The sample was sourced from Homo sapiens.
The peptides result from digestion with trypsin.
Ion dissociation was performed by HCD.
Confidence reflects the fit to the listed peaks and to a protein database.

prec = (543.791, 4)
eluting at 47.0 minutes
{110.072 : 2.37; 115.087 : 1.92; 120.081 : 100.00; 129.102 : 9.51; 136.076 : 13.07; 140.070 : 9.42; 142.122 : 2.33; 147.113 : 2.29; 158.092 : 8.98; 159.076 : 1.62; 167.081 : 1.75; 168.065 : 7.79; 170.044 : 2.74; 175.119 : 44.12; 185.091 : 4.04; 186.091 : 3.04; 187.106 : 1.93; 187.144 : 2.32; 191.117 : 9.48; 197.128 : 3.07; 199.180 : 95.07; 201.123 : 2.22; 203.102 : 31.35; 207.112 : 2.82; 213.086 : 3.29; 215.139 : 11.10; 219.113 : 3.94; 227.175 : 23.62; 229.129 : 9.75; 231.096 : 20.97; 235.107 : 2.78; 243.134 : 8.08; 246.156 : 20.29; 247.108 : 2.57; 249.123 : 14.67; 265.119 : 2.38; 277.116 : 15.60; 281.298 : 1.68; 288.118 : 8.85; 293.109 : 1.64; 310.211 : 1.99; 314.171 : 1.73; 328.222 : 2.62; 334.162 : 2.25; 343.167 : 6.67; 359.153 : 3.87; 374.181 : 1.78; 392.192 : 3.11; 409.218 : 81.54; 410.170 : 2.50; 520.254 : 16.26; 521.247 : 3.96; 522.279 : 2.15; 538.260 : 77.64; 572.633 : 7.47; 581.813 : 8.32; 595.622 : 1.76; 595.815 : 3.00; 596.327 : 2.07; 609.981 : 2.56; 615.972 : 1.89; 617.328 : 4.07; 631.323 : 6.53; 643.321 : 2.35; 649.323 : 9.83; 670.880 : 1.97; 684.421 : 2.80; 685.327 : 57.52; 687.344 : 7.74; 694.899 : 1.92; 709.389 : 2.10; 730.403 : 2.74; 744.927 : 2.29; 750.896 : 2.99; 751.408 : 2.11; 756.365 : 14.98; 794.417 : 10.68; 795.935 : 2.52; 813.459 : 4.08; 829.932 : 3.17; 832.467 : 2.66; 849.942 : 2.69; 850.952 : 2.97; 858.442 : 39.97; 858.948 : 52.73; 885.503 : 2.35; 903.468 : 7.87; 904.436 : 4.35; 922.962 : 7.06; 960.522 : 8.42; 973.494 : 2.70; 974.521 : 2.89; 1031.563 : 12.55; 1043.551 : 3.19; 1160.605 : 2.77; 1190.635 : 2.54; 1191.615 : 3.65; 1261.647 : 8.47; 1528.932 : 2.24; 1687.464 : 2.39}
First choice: LITEGASKRIAEFAFEYAR
Match confidence: high, 99%
Formula: C99H154N26O29; Share of listed intensity explained: 80%; From protein: Isocitrate dehydrogenase [NAD] subunit alpha, mitochondrial (IDH3A, P50213); Observed mass: 2171.135 Da
Ion assignments: 120.081 = immonium F, 136.076 = immonium Y, 158.092 = y1-NH3, 159.076 = int. AS, 175.119 = y1, 187.144 = int. IT-CO, 191.117 = int. FA-CO, 197.128 = int. IT-H2O, 199.180 = a2, 203.102 = int. TE-CO, 207.112 = int. YA-CO, 213.086 = int. TE-H2O, 215.139 = int. IT, 219.113 = int. FA, 227.175 = b2, 229.129 = y2-NH3, 231.096 = int. TE, 235.107 = int. YA, 246.156 = y2, 249.123 = int. EF-CO, 277.116 = int. EF, 288.118 = int. TEG, 310.211 = b3-H2O, 314.171 = int. IAE, 328.222 = b3, 334.162 = y5-H2O(2+), 343.167 = y5(2+), 359.153 = int. TEGA, 392.192 = y3-NH3, 409.218 = y3, 520.254 = y4-H2O, 538.260 = y4, 572.633 = y15(3+), 649.323 = y17(3+), 685.327 = y5, 750.896 = y12(2+), 756.365 = y6, 794.417 = y13(2+), 829.932 = y14(2+), 858.442 = y15(2+), 858.948 = y15(2+) 13C, 922.962 = y16(2+), 973.494 = y17(2+)